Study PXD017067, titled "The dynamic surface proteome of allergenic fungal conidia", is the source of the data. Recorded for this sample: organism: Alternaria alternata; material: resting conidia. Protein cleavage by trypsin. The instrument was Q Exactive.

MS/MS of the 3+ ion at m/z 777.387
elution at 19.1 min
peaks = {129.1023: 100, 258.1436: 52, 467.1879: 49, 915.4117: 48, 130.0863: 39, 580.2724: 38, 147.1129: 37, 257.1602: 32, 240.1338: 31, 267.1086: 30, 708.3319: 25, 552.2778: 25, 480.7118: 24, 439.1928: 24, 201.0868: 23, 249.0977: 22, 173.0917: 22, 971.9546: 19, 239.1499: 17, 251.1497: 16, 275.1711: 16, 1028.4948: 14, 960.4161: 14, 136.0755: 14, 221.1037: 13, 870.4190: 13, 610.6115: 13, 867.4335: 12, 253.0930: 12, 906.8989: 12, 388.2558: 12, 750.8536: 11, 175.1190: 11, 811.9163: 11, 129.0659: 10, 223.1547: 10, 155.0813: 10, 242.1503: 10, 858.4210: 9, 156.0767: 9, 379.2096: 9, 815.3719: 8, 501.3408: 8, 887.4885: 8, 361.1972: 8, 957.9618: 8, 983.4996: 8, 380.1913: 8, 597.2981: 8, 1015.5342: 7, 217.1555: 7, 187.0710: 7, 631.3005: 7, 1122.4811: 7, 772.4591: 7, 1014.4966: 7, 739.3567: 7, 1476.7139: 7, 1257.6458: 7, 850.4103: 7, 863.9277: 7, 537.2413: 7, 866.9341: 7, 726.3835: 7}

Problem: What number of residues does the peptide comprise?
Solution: Residues: 19.

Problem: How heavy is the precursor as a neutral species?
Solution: Taking the proton mass 1.00728 off the m/z and then multiplying by 3 gives 2329.139 Da.

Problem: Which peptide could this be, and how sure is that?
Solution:
1. AEEHLQHDLNQQDRDILQK (confidence 0.99)

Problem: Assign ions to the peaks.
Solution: 147.1129 [y1]; 275.1711 [y2]; 388.2558 [y3]; 501.3408 [y4]; 887.4885 [y7]; 1257.6458 [y10]; 811.9163 [y13++]; 201.0868 [b2]; 467.1879 [b4]; 580.2724 [b5]; 708.3319 [b6]; 960.4161 [b8]; 480.7118 [b8++]; 915.4117 [b15++]; 971.9546 [b16++]; 1028.4948 [b17++]; 129.1023 [y1-H2O]; 130.0863 [y1-NH3]; 257.1602 [y2-H2O]; 258.1436 [y2-NH3]; 866.9341 [y14-H2O++]; 867.4335 [y14-NH3++]; 906.8989 [b15-NH3++]; 173.0917 [a2]; 439.1928 [a4]; 552.2778 [a5]; 223.1547 [internal HL-CO]; 242.1503 [internal LQ]; 249.0977 [internal EH-H2O]; 251.1497 [internal HL]; 253.0930 [internal HD]; 267.1086 [internal EH]; 379.2096 [internal HLQ]; 380.1913 [internal EHL]

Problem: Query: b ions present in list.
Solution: b2, b4, b5, b6, b8, b15, b16 and b17.